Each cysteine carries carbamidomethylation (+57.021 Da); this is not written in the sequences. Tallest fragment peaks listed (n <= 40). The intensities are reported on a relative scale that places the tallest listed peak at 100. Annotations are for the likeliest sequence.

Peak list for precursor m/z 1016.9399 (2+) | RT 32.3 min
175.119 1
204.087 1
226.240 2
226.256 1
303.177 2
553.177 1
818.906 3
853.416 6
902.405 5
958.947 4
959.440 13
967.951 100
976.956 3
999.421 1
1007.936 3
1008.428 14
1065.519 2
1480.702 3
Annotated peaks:
y(1)	175.119
y(2)	303.177
y(13)	1480.702
y(14)++	818.906
y(15)++	902.405
b(4)	553.177
y(15)-H3PO4++	853.416
prec-H3PO4++	967.951
prec-H2O++	1007.936
prec-NH3++	1008.428
Suggested sequence: NDS[Phospho]RPSQSSTFVQSEQR [highly likely]
Formula: C78H126N27O35P; Share of listed intensity explained: 83%; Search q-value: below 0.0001; Observed mass: 2031.865 Da

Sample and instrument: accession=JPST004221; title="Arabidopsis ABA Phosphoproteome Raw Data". Sample origin: Arabidopsis thaliana. The sample: strain: Col-0; genotype: wild type; material: shoot; treatment: abscisic acid (ABA); dose: 50 µM; time: 90 min; extract: phosphopeptide enrichment (HAMMOC). Proteins were digested with trypsin. Precursors were fragmented using HCD; instrument: Q Exactive.